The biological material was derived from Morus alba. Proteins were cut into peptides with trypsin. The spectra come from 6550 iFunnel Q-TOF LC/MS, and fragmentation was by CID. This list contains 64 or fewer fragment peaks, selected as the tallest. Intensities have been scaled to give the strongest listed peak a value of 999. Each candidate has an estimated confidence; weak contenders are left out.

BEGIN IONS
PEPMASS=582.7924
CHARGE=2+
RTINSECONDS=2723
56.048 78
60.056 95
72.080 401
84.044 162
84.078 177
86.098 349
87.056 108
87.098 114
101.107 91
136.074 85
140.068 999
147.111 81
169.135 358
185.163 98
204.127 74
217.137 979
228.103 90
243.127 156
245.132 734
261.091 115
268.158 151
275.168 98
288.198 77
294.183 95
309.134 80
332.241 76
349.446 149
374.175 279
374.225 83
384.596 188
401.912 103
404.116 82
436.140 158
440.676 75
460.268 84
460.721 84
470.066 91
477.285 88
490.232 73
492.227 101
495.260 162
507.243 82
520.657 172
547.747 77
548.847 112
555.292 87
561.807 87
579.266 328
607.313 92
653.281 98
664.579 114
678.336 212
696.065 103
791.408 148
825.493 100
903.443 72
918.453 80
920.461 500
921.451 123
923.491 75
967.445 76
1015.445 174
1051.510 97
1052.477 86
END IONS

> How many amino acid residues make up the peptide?
Peptide length = 10 residues.

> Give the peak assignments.
147.111 -> y1 +K, 492.227 -> y4 +ESE, 579.266 -> y5 +S, 678.336 -> y6 +V, 791.408 -> y7 +L, 920.461 -> y8 +E, 1051.510 -> y9 +M, 245.132 -> b2 +LM, 374.175 -> b3 +E, 903.443 -> y8-NH3, 217.137 -> a2, 72.080 -> Imm-V, 84.044 -> Imm-E-H2O, 86.098 -> Imm-L/I, 101.107 -> Imm-K

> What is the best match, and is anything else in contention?
LMELVSESEK, probability 99%

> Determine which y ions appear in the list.
y1, y4, y5, y6, y7, y8 and y9.

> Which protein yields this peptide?
Uncharacterized protein (L484_013791, W9QQG0, Morus notabilis), residues 145 to 154.